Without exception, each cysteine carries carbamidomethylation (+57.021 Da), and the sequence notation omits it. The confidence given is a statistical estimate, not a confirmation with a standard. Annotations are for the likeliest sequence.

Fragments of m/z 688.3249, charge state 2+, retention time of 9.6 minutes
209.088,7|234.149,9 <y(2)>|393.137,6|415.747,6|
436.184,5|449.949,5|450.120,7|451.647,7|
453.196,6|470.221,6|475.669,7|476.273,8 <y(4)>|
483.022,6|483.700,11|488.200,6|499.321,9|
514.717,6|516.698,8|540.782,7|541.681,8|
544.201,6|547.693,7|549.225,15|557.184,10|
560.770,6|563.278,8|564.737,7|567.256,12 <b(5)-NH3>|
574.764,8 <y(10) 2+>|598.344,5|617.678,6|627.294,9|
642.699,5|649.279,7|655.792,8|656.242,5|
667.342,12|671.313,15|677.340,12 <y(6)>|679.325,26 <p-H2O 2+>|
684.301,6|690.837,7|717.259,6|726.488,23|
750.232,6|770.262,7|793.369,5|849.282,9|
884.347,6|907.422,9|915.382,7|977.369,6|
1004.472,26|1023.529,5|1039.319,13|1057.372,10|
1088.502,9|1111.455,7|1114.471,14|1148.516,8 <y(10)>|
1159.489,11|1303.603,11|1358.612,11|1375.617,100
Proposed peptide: QVQNNDNSEISK (90%)
PTMs: none
Error: -1.7 ppm
Share of listed intensity explained: 13%
Bonds covered: 4 of 11
Protein match: DUF5655 domain-containing protein (Fjoh_4398, A5FBL6)
Location: 171-182
Organism: Flavobacterium johnsoniae
Observed mass: 1374.635 Da

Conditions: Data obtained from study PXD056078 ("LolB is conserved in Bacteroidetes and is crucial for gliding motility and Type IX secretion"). The sample under study is from Flavobacterium johnsoniae. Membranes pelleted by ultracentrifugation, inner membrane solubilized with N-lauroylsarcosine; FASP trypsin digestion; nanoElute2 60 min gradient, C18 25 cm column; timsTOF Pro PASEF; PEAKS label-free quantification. Protease used: trypsin. Which instrument? timsTOF Pro.